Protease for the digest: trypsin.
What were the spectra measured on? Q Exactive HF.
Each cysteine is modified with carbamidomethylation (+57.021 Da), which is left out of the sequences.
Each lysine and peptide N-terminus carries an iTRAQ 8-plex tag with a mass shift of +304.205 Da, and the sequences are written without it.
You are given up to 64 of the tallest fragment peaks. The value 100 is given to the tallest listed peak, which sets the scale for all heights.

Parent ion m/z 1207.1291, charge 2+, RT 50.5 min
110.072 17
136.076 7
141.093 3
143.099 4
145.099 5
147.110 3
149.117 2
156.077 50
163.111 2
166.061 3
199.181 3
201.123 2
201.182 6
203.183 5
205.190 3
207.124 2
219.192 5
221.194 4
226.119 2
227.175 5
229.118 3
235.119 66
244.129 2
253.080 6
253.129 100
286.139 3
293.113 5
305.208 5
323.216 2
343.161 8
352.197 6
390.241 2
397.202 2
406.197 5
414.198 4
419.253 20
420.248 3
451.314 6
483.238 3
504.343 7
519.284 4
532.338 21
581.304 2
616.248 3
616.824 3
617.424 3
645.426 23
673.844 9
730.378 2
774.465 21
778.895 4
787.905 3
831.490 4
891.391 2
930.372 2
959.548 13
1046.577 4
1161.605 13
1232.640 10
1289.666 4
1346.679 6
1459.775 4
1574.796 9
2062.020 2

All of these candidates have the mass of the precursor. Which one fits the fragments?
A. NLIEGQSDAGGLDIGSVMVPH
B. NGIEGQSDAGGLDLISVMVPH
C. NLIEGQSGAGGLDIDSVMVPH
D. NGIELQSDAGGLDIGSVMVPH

Answer: A
Matched b and y fragment ions: 18 for A, 6 for B, 12 for C and 15 for D.

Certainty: confident
Labelled peaks:
m/z 156.077: y1
m/z 253.129: y2
m/z 352.197: y3
m/z 483.238: y4
m/z 419.253: b1
m/z 532.338: b2
m/z 645.426: b3
m/z 774.465: b4
m/z 831.490: b5
m/z 959.548: b6
m/z 1046.577: b7
m/z 1161.605: b8
m/z 1232.640: b9
m/z 1289.666: b10
m/z 1346.679: b11
m/z 1459.775: b12
m/z 1574.796: b13
m/z 2062.020: b18
m/z 235.119: y2-18
m/z 504.343: a2
m/z 617.424: a3
m/z 199.181: LI-28 internal
m/z 201.123: LD-28 internal
m/z 226.119: GSV-18 internal
m/z 227.175: LI internal
m/z 229.118: LD internal
m/z 244.129: GSV internal
m/z 286.139: GLD internal
m/z 343.161: GGLD internal
m/z 110.072: imm. H